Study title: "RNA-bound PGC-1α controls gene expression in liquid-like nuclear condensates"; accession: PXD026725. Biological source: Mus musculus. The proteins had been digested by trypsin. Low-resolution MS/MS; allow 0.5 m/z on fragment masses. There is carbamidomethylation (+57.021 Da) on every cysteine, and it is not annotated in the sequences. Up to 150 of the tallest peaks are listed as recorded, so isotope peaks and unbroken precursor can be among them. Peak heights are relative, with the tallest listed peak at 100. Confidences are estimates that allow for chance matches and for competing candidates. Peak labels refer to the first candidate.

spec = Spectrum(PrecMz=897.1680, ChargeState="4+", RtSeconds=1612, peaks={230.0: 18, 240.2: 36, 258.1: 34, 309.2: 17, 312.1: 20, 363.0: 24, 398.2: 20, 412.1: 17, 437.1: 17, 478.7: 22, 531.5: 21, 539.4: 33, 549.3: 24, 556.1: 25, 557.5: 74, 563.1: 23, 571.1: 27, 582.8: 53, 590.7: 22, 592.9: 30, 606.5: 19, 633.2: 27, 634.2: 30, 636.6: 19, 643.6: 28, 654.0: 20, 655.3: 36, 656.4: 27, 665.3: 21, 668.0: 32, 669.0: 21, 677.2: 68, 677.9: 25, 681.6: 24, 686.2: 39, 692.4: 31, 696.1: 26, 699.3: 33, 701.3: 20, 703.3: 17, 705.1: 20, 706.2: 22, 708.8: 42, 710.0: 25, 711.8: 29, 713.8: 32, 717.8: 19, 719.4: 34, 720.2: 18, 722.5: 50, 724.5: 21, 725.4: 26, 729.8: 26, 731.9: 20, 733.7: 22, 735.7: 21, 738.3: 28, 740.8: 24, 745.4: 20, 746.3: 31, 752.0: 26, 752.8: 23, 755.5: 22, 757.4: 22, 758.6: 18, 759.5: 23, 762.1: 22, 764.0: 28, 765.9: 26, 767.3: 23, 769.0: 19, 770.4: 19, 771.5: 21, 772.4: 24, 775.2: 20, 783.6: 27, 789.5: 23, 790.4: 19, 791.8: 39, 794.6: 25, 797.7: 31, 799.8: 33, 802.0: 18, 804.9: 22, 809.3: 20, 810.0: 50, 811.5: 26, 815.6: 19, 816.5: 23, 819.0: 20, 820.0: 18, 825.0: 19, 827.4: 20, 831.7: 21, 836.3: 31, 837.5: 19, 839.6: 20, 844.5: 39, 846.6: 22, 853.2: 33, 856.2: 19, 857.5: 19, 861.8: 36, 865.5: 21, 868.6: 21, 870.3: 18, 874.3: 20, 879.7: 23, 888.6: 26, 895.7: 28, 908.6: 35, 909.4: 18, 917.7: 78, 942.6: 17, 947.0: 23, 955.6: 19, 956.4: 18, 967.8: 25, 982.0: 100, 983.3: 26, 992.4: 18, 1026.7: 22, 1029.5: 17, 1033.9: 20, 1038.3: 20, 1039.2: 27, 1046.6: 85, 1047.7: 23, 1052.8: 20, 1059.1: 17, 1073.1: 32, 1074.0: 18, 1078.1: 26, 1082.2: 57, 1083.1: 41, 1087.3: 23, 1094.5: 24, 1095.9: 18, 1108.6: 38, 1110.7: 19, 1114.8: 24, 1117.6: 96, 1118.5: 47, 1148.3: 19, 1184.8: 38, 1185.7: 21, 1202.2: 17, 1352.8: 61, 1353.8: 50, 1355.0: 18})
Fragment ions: y5 557.5 | b19³⁺ 655.3 | y14²⁺ 677.2 | b8 839.6 | b17²⁺ 853.2 | b18²⁺ 917.7 | y9 955.6 | b19²⁺ 982.0 | y10 1026.7 | b20²⁺ 1046.6 | b21²⁺ 1082.2 | b22²⁺ 1117.6 | y12 1184.8 | y12 M+1 1185.7 | y14 1352.8 | y14 M+1 1353.8
Top hit: TDRGKGHSGSSEESSDSEEEAAPAASAAQAKPALEK
Match probability: 0.90
Competing matches: none close
Explained intensity: 21%; Cleavages seen: 11 of 35; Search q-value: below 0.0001; From protein: Treacle protein (Tcof1, O08784); Position in protein: 522-557; Observed mass: 3584.643 Da